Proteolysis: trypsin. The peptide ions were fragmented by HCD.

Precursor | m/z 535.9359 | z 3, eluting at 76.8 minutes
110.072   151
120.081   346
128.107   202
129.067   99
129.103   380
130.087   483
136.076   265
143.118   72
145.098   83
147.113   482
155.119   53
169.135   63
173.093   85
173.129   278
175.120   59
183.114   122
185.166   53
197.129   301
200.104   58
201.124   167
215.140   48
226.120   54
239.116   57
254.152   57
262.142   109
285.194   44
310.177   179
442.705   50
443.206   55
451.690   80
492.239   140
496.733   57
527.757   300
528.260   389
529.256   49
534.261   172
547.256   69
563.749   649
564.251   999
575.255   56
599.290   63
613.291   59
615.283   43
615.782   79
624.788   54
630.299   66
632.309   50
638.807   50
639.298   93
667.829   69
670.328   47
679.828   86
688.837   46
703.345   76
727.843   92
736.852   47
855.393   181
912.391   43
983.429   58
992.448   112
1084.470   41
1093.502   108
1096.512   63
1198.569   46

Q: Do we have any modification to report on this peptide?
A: No modifications to list.

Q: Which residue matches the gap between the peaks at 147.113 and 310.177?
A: The observed gap, 163.064, agrees with the residue mass of tyrosine (Y), 163.063.

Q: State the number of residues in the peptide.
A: 15 residues.

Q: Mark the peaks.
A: y1 147.11 | y2 310.18 | y7 855.39 | y8 992.45 | y8²⁺ 496.73 | y9 1093.50 | y9²⁺ 547.26 | y11²⁺ 632.31 | y12²⁺ 667.83 | y13²⁺ 703.35 | b2 201.12 | b11²⁺ 527.76 | y1-H2O 129.10 | y1-NH3 130.09 | b2-H2O 183.11 | b3-H2O 254.15 | a2 173.13 | internal AAG 200.10 | immonium H 110.07 | immonium Y 136.08 | b11²⁺ 13C 528.26

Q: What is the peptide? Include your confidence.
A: {"VTAAGITHGMDELYK": "high, 99%"}

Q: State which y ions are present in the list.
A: y1, y2, y7, y8, y9, y11, y12 and y13.

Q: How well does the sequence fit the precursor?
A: We calculate m/z 535.9362, so the error is -0.6 ppm.

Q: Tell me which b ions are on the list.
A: b2 and b11.

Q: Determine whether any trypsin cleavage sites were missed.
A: None.